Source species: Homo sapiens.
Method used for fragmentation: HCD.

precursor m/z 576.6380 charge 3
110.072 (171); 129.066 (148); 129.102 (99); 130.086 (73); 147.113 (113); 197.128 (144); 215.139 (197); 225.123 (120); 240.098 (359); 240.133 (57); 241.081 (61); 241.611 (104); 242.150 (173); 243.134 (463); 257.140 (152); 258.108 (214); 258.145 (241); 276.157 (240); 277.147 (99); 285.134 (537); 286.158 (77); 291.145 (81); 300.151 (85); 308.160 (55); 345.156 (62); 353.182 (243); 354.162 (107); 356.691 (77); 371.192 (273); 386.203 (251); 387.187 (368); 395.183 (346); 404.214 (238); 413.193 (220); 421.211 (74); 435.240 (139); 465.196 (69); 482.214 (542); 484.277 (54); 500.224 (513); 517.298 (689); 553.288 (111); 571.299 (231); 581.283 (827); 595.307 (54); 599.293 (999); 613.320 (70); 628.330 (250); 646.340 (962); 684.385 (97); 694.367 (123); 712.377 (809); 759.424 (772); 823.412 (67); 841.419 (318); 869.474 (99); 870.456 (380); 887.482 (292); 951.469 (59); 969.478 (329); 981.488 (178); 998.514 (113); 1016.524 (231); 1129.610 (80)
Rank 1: HFQSVLEQLELQEK
Probability: 0.99
Theoretical neutral mass: 1726.8890 Da
Precursor error: +1.8 ppm
Intensity explained: 92%
Precursor neutral mass: 1726.892 Da
Residues whose order the peaks leave open: H1-F2
Fragment annotation:
m/z 147.113: y1 +K
m/z 276.157: y2 +E
m/z 404.214: y3 +Q
m/z 517.298: y4 +L
m/z 646.340: y5 +E
m/z 759.424: y6 +L
m/z 887.482: y7 +Q
m/z 1016.524: y8 +E
m/z 1129.610: y9 +L
m/z 285.134: b2 +HF
m/z 413.193: b3 +Q
m/z 500.224: b4 +S
m/z 599.293: b5 +V
m/z 300.151: b5²⁺
m/z 712.377: b6 +L
m/z 356.691: b6²⁺
m/z 841.419: b7 +E
m/z 421.211: b7²⁺
m/z 969.478: b8 +Q
m/z 129.102: y1-H2O
m/z 130.086: y1-NH3
m/z 258.145: y2-H2O
m/z 386.203: y3-H2O
m/z 387.187: y3-NH3
m/z 628.330: y5-H2O
m/z 869.474: y7-H2O
m/z 870.456: y7-NH3
m/z 435.240: y7-H2O²⁺
m/z 998.514: y8-H2O
m/z 395.183: b3-H2O
m/z 482.214: b4-H2O
m/z 241.611: b4-H2O²⁺
m/z 581.283: b5-H2O
m/z 291.145: b5-H2O²⁺
m/z 694.367: b6-H2O
m/z 823.412: b7-H2O
m/z 951.469: b8-H2O
m/z 257.140: a2
m/z 571.299: a5
m/z 684.385: a6
m/z 215.139: LE-CO internal
m/z 225.123: LE-H2O internal
m/z 240.098: EQ-H2O internal
m/z 242.150: QL internal
m/z 243.134: LE internal
m/z 258.108: EQ internal
m/z 353.182: LEQ-H2O internal
m/z 371.192: LEQ internal
m/z 484.277: LEQL internal
m/z 110.072: imm(H)